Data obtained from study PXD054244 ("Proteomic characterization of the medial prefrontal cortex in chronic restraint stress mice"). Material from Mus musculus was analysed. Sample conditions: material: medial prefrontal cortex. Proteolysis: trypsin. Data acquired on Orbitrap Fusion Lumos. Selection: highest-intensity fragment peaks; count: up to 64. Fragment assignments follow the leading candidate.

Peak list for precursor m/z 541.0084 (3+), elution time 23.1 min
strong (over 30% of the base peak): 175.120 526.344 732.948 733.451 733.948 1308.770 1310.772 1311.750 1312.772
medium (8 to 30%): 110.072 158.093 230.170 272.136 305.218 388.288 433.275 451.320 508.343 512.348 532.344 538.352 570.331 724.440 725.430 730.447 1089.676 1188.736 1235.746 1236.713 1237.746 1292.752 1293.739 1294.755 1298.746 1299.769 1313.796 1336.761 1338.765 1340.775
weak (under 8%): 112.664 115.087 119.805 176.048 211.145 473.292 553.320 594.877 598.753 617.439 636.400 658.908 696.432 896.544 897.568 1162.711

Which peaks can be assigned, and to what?
175.120 y1 | 526.344 b4++ | 433.275 b1 | 305.218 whole tag | 1188.736 y8 | 272.136 y2-NH3 | 158.093 y1-NH3 | 1089.676 y7 | 532.344 b2 | 594.877 y8++

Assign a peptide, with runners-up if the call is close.
1) [TMTpro]-QVSK[TMTpro]PLANR (confidence 99%)

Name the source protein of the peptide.
Optic atrophy 3 protein homolog (Opa3, Q505D7), residues 18 to 26.